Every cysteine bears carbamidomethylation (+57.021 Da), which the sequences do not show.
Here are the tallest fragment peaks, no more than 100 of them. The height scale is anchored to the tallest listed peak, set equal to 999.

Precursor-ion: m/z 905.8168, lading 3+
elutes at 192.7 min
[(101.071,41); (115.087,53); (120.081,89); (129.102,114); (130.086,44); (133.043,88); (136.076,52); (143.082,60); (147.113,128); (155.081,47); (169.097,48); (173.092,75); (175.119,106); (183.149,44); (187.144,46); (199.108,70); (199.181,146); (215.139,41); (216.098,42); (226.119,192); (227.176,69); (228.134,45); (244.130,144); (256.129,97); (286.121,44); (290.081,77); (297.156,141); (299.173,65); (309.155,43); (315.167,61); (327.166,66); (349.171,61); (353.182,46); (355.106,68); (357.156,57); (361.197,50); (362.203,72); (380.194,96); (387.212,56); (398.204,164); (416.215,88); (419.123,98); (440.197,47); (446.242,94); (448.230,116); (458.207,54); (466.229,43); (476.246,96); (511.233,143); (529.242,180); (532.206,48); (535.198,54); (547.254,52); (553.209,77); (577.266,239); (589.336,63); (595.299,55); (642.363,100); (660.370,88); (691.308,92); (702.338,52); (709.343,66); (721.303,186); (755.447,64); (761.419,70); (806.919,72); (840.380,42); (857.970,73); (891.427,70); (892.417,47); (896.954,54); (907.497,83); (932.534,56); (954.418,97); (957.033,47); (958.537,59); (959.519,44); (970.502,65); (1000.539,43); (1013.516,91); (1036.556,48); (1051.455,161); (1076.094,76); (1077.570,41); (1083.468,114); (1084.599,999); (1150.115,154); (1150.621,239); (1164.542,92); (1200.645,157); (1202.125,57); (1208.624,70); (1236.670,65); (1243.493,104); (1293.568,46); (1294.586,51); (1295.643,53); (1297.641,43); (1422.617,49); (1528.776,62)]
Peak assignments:
101.071	immonium Q
115.087	a2
129.102	y1-H2O
130.086	y1-NH3
143.082	b2
147.113	y1
173.092	y3-NH3 2+
226.119	b3-H2O
244.130	b3
256.129	int(PAS)
297.156	b4-H2O
299.173	int(AIN)
315.167	b4
362.203	y3
398.204	b5-H2O
416.215	b5
476.246	y4
529.242	b6-H2O
547.254	b6
589.336	y5
642.363	y6-H2O
660.370	y6
761.419	y7
857.970	y16 2+
907.497	y17 2+
957.033	y18 2+
1000.539	y19 2+
1076.094	y21-NH3 2+
1084.599	y21 2+
1150.115	y22 2+
1150.621	y22 2+ M+1
1200.645	y23 2+
Candidate sequences:
1. AATATMPASVVGQRPTIAMVTAINSQK as its M+1 isotope (prob. 0.90)
Modified residues: none
Observed mass: 2714.429 Da (M+1 peak)
Order not fixed by the main ion series: P7-A8, G12-V20, S25-Q26

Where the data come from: This one is from Homo sapiens. The peptides come from proteins digested with trypsin. Fragmentation used: HCD.